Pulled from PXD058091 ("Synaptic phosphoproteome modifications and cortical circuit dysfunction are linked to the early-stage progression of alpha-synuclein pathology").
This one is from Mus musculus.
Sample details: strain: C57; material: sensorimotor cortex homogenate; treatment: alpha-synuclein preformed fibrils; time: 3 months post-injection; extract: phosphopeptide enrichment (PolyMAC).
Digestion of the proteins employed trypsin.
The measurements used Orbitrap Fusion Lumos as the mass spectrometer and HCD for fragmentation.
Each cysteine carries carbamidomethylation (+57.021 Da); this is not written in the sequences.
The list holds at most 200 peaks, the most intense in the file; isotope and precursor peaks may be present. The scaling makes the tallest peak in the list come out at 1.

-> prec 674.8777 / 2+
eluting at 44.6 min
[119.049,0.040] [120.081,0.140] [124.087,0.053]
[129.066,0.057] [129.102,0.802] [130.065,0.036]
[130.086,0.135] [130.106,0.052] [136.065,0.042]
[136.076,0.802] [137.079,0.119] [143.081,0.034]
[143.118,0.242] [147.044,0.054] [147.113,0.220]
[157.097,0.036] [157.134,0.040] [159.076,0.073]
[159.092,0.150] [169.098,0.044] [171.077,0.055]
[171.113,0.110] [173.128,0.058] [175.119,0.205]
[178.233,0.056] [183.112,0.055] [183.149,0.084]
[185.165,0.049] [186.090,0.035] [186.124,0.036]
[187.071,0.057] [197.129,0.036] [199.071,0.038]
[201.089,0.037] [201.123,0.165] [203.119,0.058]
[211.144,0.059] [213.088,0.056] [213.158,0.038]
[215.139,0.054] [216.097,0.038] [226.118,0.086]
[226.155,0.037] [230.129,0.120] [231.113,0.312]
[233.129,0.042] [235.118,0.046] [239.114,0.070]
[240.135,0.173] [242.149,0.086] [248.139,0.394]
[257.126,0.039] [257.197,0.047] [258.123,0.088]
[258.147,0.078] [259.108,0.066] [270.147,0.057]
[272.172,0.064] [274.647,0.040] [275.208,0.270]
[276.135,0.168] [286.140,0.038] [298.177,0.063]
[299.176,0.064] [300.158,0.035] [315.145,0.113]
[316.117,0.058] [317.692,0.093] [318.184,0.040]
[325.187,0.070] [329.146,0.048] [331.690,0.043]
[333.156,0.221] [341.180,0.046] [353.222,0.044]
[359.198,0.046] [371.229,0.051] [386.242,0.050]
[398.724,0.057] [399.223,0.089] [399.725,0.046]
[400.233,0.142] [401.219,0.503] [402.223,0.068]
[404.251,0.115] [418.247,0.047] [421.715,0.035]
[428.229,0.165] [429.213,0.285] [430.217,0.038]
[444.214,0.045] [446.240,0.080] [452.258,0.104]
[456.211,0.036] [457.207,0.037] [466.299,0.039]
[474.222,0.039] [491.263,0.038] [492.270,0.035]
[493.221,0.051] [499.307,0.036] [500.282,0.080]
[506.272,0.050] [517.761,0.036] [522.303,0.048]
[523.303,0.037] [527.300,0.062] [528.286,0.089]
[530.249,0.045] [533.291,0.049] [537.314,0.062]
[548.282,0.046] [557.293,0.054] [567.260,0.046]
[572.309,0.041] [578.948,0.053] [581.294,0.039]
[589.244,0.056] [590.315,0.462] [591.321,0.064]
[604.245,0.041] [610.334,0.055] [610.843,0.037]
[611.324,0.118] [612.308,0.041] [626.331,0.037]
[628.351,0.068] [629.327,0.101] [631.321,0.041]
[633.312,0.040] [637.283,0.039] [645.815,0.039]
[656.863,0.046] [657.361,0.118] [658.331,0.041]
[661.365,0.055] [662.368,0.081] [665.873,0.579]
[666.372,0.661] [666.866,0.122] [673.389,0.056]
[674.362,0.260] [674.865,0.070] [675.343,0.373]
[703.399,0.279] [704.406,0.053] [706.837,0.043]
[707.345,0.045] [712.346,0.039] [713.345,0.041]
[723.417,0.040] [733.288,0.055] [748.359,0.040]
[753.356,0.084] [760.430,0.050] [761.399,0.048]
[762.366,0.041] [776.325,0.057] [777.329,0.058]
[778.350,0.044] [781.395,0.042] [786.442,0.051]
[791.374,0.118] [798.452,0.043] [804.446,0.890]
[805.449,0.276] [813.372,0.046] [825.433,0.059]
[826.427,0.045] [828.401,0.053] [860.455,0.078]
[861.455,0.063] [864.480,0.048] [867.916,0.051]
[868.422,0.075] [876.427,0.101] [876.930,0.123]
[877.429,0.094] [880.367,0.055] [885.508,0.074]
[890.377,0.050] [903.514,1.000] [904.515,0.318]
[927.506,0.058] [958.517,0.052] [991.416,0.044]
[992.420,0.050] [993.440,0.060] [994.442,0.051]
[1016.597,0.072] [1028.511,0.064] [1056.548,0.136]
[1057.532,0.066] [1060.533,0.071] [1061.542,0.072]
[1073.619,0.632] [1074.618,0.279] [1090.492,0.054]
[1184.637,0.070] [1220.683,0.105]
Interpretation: QFGIVTIGEEKK [secure]
Modified residues: none
Precursor mass error: +0.8 ppm
Share of listed intensity explained: 53%
Bond coverage: 11 of 11
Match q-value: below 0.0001
Species: Mus musculus
Neutral mass: 1347.741 Da
Stretches of unproven order: none
Matched peaks: 120.08 -> imm. F | 129.10 -> y1-H2O | 130.09 -> y1-NH3 | 130.11 -> y1-H2O isotope | 143.12 -> internal GI-CO | 147.11 -> y1 | 159.08 -> internal GE-CO | 171.11 -> internal GI | 173.13 -> internal VT-CO | 183.11 -> internal VT-H2O | 185.17 -> internal IV-CO | 187.07 -> internal GE | 197.13 -> internal TI-H2O | 201.12 -> internal VT | 213.16 -> internal IV | 215.14 -> internal TI | 240.14 -> internal EK-H2O | 248.14 -> a2 | 257.20 -> y2-H2O | 258.12 -> b2-H2O | 258.15 -> internal EK | 259.11 -> b2-NH3 | 275.21 -> y2 | 276.14 -> b2 | 300.16 -> internal IGE | 315.15 -> b3-H2O | 333.16 -> b3 | 371.23 -> internal GIVT | 386.24 -> y3-H2O | 404.25 -> y3 | 418.25 -> a4 | 428.23 -> b4-H2O | 429.21 -> b4-NH3 | 430.22 -> b4-NH3 isotope | 446.24 -> b4 | 452.26 -> y8++ | 527.30 -> b5-H2O | 528.29 -> b5-NH3 | 533.29 -> y4 | 537.31 -> y10++ | 572.31 -> y5-H2O | 590.32 -> y5 | 591.32 -> y5 isotope | 628.35 -> b6-H2O | 629.33 -> b6-NH3 | 665.87 -> precursor-H2O++ | 666.37 -> precursor-H2O++ isotope | 703.40 -> y6 | 704.41 -> y6 isotope | 786.44 -> y7-H2O | 798.45 -> b8-H2O | 804.45 -> y7 | 805.45 -> y7 isotope | 885.51 -> y8-H2O | 903.51 -> y8 | 904.52 -> y8 isotope | 1016.60 -> y9 | 1073.62 -> y10 | 1074.62 -> y10 isotope | 1184.64 -> b11-H2O | 1220.68 -> y11